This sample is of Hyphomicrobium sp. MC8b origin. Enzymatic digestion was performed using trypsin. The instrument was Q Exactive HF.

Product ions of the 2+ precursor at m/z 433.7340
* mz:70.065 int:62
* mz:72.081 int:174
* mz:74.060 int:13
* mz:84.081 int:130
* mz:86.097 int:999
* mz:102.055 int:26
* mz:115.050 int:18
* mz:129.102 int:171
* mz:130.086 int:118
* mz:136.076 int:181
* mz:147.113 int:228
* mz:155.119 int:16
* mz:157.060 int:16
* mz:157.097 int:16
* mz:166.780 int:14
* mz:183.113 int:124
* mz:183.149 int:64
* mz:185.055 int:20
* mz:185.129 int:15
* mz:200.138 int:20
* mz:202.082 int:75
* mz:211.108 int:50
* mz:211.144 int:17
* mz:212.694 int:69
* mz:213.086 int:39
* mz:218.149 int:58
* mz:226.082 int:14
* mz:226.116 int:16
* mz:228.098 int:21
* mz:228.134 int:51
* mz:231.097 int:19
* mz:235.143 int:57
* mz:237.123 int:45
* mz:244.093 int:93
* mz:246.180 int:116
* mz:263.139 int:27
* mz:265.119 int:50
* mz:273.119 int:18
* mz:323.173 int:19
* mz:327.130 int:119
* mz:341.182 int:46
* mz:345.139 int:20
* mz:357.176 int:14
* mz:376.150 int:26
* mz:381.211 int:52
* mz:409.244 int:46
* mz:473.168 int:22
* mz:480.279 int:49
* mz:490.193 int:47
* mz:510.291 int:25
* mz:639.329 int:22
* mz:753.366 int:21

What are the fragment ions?
- Imm-V, 72.08
- Imm-T, 74.06
- Imm-K-NH3, 84.08
- Imm-L/I, 86.10
- Imm-E, 102.06
- y1-H2O, 129.10
- y1-NH3, 130.09
- Imm-Y, 136.08
- y1, 147.11
- a2, 200.14
- b2-NH3, 211.11
- int ET-H2O, 213.09
- int NE-H2O, 226.08
- b2, 228.13
- int ET, 231.10
- int YV-CO, 235.14
- int TY-CO, 237.12
- int NE, 244.09
- y2, 246.18
- int YV, 263.14
- int TY, 265.12
- int NET-H2O, 327.13
- int NET, 345.14
- b3, 357.18
- y3, 409.24
- y4, 510.29
- y5, 639.33

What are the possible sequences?
1. LNETYVK (very strong, 99%)

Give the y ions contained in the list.
y1, y2, y3, y4 and y5.